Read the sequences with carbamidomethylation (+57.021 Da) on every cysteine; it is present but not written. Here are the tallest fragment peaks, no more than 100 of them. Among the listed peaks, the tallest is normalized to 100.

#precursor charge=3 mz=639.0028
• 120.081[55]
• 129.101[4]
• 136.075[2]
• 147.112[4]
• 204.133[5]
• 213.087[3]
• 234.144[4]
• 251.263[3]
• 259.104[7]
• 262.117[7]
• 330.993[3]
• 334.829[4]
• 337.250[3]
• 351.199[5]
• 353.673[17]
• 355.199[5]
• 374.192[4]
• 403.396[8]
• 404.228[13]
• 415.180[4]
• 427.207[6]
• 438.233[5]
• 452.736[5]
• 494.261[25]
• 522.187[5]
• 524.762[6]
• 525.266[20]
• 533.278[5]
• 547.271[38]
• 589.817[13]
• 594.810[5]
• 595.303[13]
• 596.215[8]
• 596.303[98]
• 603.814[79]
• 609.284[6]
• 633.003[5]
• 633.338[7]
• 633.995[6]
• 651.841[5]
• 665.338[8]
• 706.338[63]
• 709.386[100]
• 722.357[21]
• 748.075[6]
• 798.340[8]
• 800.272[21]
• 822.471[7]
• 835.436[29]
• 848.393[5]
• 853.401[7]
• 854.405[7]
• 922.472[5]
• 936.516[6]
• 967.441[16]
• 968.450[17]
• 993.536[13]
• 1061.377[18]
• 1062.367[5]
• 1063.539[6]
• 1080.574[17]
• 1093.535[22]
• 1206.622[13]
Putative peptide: GGAHQTLGLSGNLIASSFGK
Estimated confidence: near certain
Mods: none
Chemical formula: C83H135N25O27
Theoretical neutral mass: 1913.9959 Da
Precursor mass error: -4.9 ppm
Matched intensity: 65%
Cleavages seen: 13 of 19
Taxon: Homo sapiens
Measured neutral mass: 1913.987 Da
Matched peaks: {"120.081": "Imm-F", "129.101": "y1-H2O+", "147.112": "y1+", "204.133": "y2+", "259.104": "internal SGN", "351.199": "y3+", "355.199": "y7++", "438.233": "y4+", "452.736": "b10-H2O++", "525.266": "y5+", "547.271": "b12++", "594.810": "b13-H2O++", "595.303": "b13-NH3++", "596.303": "y6+", "603.814": "b13++", "633.003": "precursor-H2O+++", "633.338": "precursor-H2O+++ M+1", "651.841": "b14-NH3++", "665.338": "b7+", "709.386": "y7+", "722.357": "b8+", "822.471": "y8+", "835.436": "b9+", "922.472": "b10+", "936.516": "y9+", "993.536": "y10+", "1063.539": "y11-NH3+", "1080.574": "y11+", "1093.535": "b12+", "1206.622": "b13+"}

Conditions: Source organism: Homo sapiens. The fragments were produced by HCD.